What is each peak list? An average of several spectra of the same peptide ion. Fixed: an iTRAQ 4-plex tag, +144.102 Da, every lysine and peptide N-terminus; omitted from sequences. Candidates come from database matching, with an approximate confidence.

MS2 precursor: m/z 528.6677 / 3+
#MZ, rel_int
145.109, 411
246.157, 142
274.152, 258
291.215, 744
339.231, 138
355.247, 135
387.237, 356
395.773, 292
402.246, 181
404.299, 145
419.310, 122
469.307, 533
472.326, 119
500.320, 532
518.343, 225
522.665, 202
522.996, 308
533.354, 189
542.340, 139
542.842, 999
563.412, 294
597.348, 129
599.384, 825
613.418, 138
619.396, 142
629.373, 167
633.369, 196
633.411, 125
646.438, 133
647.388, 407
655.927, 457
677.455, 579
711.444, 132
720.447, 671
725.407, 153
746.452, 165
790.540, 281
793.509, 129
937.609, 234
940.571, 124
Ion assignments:
ion	m/z
y1	291.215
y2	563.412
y3	677.455
y3^2	339.231
y4	790.540
y4^2	395.773
y5	937.609
y5^2	469.307
y6^2	542.842
y7^2	599.384
y8^2	655.927
b1	274.152
b2	387.237
b3	500.320
b4	647.388
b4-H2O	629.373
a1	246.157
a3	472.326
a4	619.396
p-H2O^3	522.665
p-NH3^3	522.996
intact tag	145.109
First choice: EILFFLNKK - very high
Modified residues: only the fixed ones; Explained intensity: 72%; Backbone bonds with an ion: 8 of 8; Order not shown by the fragments: none

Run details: The sample was sourced from Plasmodium falciparum. The method of fragmentation was HCD.